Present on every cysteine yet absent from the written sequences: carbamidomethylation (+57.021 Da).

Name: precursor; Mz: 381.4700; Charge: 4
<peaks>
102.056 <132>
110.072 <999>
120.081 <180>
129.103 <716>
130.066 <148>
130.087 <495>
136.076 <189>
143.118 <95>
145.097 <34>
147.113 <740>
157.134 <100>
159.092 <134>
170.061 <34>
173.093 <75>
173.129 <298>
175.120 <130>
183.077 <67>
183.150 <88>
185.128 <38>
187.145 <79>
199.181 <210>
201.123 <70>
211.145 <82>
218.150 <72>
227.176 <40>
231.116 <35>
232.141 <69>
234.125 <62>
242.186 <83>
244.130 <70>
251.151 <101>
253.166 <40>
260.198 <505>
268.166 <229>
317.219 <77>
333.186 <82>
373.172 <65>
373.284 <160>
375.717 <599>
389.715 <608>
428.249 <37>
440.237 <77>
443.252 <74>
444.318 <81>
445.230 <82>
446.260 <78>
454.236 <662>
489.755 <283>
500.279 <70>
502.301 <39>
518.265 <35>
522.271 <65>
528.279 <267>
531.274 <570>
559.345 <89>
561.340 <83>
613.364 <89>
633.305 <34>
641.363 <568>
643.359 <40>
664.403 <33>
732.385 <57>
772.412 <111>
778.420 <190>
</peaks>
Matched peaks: 147.113 y1 +K, 260.198 y2 +L, 373.284 y3 +L, 187.145 y3++, 444.318 y4 +A, 528.279 b4, 641.363 b5 +L, 778.420 b6 +H, 389.715 b6++, 454.236 b7++ +E, 489.755 b8++ +A, 129.103 y1-H2O, 130.087 y1-NH3, 242.186 y2-H2O, 253.166 b2-NH3, 445.230 b7-H2O++, 531.274 b9-H2O++, 613.364 a5, 145.097 int(AT-CO), 157.134 int(AL-CO), 173.093 int(AT), 185.128 int(AL), 199.181 int(LL-CO), 227.176 int(LL), 244.130 int(ATA), 251.151 int(LH), 373.172 int(EATA), 102.056 E immonium, 110.072 H immonium
First choice: IREELHEATALLK
Est. probability: 0.99
Elemental formula: C67H115N19O21
Monoisotopic mass: 1521.8515 Da
Mass error: -0.4 ppm
Matched intensity: 69%
Bond coverage: 9 of 12
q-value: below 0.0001
From protein: Uncharacterized protein (NCU02888, Q7SHL6)
Protein positions: 174-186
Organism: Neurospora crassa
Order not fixed by the main ion series: I1-E4

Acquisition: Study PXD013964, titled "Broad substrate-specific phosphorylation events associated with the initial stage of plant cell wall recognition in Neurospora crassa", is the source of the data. Source organism: Neurospora crassa. The sample: strain: FGSC 2489; genotype: wild type; medium: Vogel's salts, pre-grown on 2% sucrose; treatment: cellobiose; dose: 0.5%; time: 2 minute. The peptides result from digestion with trypsin. The instrument was Q Exactive.